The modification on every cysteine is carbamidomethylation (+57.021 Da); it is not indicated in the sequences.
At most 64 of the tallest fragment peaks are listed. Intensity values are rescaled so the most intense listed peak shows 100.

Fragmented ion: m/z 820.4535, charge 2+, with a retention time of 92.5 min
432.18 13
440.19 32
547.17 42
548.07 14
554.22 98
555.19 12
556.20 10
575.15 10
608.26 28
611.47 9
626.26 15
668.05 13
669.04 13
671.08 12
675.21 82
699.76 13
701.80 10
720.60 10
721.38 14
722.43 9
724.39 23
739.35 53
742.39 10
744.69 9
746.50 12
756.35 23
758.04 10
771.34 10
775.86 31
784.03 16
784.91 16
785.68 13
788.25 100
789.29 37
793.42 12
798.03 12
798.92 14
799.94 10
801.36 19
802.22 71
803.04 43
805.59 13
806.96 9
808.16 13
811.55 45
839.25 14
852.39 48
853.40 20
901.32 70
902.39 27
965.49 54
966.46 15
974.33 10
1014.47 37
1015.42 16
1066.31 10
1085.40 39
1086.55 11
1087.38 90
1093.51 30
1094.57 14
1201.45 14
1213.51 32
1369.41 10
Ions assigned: 432.18 (y3) | 547.17 (y4) | 675.21 (y5) | 788.25 (y6) | 901.32 (y7) | 1014.47 (y8) | 1085.40 (y9) | 1213.51 (y10) | 720.60 (y12 2+) | 555.19 (b5) | 626.26 (b6) | 739.35 (b7) | 852.39 (b8) | 965.49 (b9) | 1093.51 (b10) | 608.26 (b6-H2O) | 721.38 (b7-H2O) | 811.55 (precursor-H2O 2+) | 548.07 (y4 13C) | 789.29 (y6 13C) | 853.40 (b8 13C) | 902.39 (y7 13C) | 966.46 (b9 13C) | 1015.42 (y8 13C) | 1086.55 (y9 13C) | 1094.57 (b10 13C)
Best candidate: EALIQAIILQDQER [99%]
Modifications: none; Elemental formula: C71H122N20O24; Error: -1.0 ppm; Bond coverage: 9 of 13; Source protein: HTH-type transcriptional regulator UidR (uidR, P0ACT8); Residues: 56-69; Species: Escherichia coli

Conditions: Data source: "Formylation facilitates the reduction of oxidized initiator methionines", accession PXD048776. The sample derives from Escherichia coli. The study asks how formylation or acetylation of initiator methionines affects their oxidation and their enzymatic reduction by methionine sulfoxide reductases. These two runs appear to be in vitro assays of a formylated MobB N-terminal substrate reduced by MsrA or by MsrB. Conditions of this sample: method: C18 nanoLC, Orbitrap Fusion Lumos, positive mode, DDA CID. Protease for the digest: trypsin. Ion dissociation was performed by CID. Fragments were measured at unit resolution, so match them within 0.5 m/z.